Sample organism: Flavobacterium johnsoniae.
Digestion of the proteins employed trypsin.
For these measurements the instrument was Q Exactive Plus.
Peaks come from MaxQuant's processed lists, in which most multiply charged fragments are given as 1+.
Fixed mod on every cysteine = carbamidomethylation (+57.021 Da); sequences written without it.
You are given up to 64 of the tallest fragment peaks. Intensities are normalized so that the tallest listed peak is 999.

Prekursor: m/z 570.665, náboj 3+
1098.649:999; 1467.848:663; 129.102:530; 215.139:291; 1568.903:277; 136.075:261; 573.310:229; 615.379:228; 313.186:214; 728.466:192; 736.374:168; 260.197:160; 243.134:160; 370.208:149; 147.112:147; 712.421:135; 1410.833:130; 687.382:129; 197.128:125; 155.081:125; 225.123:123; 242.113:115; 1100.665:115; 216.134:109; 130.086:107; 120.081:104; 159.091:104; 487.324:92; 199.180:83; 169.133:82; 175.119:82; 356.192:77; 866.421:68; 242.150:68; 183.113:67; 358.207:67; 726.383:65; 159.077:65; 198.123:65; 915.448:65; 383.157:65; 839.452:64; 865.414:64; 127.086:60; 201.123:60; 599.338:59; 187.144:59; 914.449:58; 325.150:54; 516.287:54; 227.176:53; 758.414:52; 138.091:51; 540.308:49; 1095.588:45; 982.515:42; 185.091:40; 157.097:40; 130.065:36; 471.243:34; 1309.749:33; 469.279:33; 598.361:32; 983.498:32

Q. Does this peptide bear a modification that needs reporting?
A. Yep: acetylation on the N-terminus.

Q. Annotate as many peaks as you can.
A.
1098.649: y10
1467.848: y14
129.102: y1-H2O
215.139: a2
1568.903: y15
615.379: y5
313.186: internal-PSK
728.466: y6
260.197: y2
243.134: b2
370.208: internal-GPSK
147.112: y1
1410.833: y13
155.081: internal-GP
225.123: b2-H2O
242.113: internal-GPS
216.134: internal-SK
130.086: y1-NH3
487.324: y4
199.180: internal-II-CO
356.192: internal-IQN
866.421: b9-NH3
242.150: internal-IQ
159.077: internal-TG
198.123: internal-SK-H2O
127.086: internal-GP-CO
187.144: y3²⁺
227.176: internal-II
982.515: b10
185.091: internal-PS
157.097: internal-PS-CO
469.279: internal-IQNI
598.361: y5-NH3

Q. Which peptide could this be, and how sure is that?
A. (+42.01)-VTGPSKPSSVIQNIIK - 85%; something else - 15%

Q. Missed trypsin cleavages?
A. Count: 0.

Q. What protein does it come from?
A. SprC (sprC, A1E5U3), residues 394 to 409.

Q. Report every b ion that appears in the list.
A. b2 and b10.